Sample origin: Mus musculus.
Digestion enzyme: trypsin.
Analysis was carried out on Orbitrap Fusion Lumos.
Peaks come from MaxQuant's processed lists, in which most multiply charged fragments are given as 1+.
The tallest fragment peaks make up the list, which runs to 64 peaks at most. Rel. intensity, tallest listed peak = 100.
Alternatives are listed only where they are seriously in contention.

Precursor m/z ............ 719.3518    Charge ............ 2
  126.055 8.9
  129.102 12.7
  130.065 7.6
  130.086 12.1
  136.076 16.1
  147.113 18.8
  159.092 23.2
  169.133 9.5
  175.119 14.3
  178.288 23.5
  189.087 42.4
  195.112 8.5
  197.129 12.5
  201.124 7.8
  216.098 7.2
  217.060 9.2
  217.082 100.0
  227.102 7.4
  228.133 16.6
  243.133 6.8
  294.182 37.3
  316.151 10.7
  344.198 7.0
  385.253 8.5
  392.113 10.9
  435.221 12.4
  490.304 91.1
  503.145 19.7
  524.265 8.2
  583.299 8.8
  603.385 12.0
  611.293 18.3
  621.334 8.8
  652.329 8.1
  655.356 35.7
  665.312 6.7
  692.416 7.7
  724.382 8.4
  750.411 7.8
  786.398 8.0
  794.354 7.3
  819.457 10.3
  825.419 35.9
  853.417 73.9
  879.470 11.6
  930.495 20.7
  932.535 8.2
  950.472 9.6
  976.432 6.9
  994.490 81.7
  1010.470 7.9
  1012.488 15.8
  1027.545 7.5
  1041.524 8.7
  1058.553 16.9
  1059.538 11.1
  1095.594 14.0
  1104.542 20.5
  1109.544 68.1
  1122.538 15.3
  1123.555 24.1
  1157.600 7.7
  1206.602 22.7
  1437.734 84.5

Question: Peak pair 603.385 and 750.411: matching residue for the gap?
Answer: The residue matching the gap of 147.026 is methionine (M) with oxidation, residue mass 147.035.

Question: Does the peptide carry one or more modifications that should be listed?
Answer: Yes; oxidation on M7.

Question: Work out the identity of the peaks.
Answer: 147.113 (y1), 294.182 (y2), 490.304 (y4), 603.385 (y5), 750.411 (y6), 879.470 (y7), 994.490 (y8), 1122.538 (y9), 217.082 (b2), 316.151 (b3), 129.102 (y1-H2O), 130.086 (y1-NH3), 930.495 (y8-CH4SO), 1058.553 (y9-CH4SO), 1104.542 (y9-H2O), 189.087 (a2), 344.198 (internal PVF), 392.113 (internal DEM(+15.99))

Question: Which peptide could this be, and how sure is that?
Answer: SEVQDEM(+15.99)LPVFK - 99%

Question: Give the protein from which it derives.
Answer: HEAT repeat-containing protein 1 (Heatr1, G3X9B1), residues 1489 to 1500.